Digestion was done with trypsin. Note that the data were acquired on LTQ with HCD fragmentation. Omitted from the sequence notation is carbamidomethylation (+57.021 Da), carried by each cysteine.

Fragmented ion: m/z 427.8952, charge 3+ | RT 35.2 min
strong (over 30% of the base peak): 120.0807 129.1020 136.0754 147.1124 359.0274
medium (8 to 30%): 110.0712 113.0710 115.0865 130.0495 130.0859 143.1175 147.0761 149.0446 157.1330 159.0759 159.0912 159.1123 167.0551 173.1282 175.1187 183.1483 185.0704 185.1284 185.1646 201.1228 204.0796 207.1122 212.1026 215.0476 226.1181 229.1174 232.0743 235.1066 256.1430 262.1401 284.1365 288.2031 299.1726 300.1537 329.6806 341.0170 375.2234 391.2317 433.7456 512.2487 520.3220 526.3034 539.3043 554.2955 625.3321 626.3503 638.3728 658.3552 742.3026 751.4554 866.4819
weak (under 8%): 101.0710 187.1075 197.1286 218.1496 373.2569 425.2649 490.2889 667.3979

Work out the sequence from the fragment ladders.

Precursor m/z 427.8952 at 3+ works out to 1280.664 Da neutral mass.

y series, C-terminal residue first, counted from water plus a proton (19.018):
y1 175.1187: +156.1009 = R
y2 288.2031: +113.0844 = L/I
y3 425.2649: +137.0618 = H
y4 539.3043: +114.0394 = N
y5 638.3728: +99.0685 = V
y6 751.4554: +113.0826 = L/I
y7 866.4819: +115.0265 = D
Spacing between the final y ion and MH+: 415.19 = a gap that this step does not resolve

These singly charged ions give only part of the sequence: (415.19 Da)DLVNHLR. Read L as L or I.

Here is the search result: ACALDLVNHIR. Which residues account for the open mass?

The gap of 415.19 is AC[Carbamidomethyl]AL, calculated 415.189.
The whole peptide comes to 1280.666 Da, against 1280.664 measured.

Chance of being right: 99%
Fragment annotation: y1 175.1187 | y2 288.2031 | y3 425.2649 | y4 539.3043 | y5 638.3728 | y6 751.4554 | y7 866.4819 | y7^2 433.7456 | y8^2 490.2889 | b2 232.0743 | a2 204.0796 | imm. H 110.0712